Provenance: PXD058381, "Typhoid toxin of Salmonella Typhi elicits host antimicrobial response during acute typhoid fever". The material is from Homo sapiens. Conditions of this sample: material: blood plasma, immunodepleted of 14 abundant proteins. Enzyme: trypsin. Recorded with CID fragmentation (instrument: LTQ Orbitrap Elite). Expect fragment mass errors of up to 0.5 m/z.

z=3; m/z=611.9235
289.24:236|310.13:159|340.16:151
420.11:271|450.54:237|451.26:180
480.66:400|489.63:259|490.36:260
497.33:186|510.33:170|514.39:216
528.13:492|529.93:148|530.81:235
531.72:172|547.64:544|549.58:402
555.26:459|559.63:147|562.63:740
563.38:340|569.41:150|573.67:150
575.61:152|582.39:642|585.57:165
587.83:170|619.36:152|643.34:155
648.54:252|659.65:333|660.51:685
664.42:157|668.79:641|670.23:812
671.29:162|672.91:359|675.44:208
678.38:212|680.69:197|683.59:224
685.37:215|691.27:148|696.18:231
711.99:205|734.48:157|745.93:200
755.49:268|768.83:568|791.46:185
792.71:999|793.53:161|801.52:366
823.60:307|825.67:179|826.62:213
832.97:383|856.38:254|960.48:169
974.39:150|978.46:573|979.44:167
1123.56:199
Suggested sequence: TMSGLEC[Carbamidomethyl]QAWDSQSPH
Estimated probability: 0.99
Formula: C75H112N22O28S2
Theoretical neutral mass: 1832.7458 Da
Precursor error: +1.6 ppm
Bond coverage: 9 of 15
Protein match: Plasminogen (PLG, P00747)
Residues: 200-215
Protein's organism: Homo sapiens
Cleavage: one end was not made by the enzyme
Residues whose order the peaks leave open: T1-M2, S3-L5, Q8-A9, S12-Q13, P15-H16
Identified fragments:
y3	340.16
y4-NH3	451.26
b9²⁺	489.63
y9²⁺	528.13
y5	555.26
b6	619.36
y6	670.23
y6 13C	671.29
y11²⁺	672.91
b14²⁺	791.46
y14²⁺	801.52
y7	856.38
b9	978.46
b9 13C	979.44